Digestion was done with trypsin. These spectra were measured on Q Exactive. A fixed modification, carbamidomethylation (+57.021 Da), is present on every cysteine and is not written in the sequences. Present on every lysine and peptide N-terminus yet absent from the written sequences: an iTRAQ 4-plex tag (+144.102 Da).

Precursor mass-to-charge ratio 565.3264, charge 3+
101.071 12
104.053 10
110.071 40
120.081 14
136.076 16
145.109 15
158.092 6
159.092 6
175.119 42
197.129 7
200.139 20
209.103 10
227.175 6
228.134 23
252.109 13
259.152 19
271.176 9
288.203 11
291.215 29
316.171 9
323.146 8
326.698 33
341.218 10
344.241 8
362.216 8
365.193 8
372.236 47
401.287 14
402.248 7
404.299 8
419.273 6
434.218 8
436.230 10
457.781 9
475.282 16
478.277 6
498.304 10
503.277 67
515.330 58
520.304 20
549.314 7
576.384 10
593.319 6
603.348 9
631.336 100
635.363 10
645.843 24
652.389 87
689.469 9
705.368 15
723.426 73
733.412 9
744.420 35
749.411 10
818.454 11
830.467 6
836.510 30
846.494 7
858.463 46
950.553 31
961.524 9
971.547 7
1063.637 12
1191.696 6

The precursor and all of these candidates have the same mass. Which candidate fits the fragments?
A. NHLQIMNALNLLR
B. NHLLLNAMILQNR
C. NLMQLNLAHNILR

NLMQLNLAHNILR, choice C. Matched b and y ion counts: 5 for A, 2 for B and 19 for C.

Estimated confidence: 99%
Fragment assignments:
  101.071 imm Q
  104.053 imm M
  110.071 imm H
  145.109 intact tag
  158.092 y1-17
  175.119 y1
  200.139 int(LN-28)
  209.103 int(AH)
  227.175 int(IL)
  228.134 int(LN)
  252.109 int(HN)
  259.152 b1
  271.176 y2-17
  288.203 y2
  323.146 int(AHN)
  326.698 y5(2+)
  341.218 int(LNL)
  344.241 a2
  362.216 y6(2+)
  365.193 int(HNI)
  372.236 b2
  401.287 y3
  436.230 int(NLAH)
  475.282 a3
  478.277 int(HNIL)
  498.304 y4-17
  503.277 b3
  515.330 y4
  631.336 b4
  635.363 y5-17
  652.389 y5
  723.426 y6
  744.420 b5
  830.467 a6
  836.510 y7
  858.463 b6
  950.553 y8
  971.547 b7
  1063.637 y9
  1191.696 y10